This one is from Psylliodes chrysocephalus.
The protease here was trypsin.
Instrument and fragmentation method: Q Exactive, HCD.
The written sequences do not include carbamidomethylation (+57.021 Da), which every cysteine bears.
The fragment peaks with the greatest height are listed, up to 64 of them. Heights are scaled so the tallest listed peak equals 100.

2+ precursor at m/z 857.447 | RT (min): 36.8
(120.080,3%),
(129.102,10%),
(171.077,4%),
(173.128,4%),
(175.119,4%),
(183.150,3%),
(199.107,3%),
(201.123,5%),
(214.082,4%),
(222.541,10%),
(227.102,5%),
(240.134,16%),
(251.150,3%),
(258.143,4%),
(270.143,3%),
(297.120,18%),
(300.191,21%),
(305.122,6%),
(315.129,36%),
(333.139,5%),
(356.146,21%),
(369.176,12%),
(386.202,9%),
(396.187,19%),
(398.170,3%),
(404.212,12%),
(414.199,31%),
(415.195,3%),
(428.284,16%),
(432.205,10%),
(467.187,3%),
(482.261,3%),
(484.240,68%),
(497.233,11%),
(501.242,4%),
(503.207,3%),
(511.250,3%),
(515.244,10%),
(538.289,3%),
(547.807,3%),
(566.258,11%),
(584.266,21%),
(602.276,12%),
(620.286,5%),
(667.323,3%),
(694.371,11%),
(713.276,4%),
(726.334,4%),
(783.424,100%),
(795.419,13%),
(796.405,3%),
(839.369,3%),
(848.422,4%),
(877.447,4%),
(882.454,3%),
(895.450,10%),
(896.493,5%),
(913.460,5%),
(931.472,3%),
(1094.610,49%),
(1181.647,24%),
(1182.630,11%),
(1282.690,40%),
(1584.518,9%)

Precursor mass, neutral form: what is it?
It is 1712.879 Da, since (m/z − 1.00728) × 2 gives that value.

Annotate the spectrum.
300.191 = y3; 428.284 = y4; 783.424 = y7; 896.493 = y8; 1094.610 = y10; 547.807 = y10^2+; 1181.647 = y11; 1282.690 = y12; 333.139 = b4; 432.205 = b5; 620.286 = b7; 931.472 = b10; 214.082 = b3-H2O; 315.129 = b4-H2O; 414.199 = b5-H2O; 515.244 = b6-H2O; 602.276 = b7-H2O; 913.460 = b10-H2O; 404.212 = a5; 173.128 = internal TV-CO; 199.107 = internal PT; 201.123 = internal TV; 227.102 = internal PE; 240.134 = internal EK-H2O; 258.143 = internal EK; 356.146 = internal PEE; 484.240 = internal PEEK; 538.289 = internal PTIPE; 694.371 = internal PEEKPL

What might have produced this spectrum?
SGSTVTSPTIPEEKPLA
Assignment confidence: very high
Competing matches: none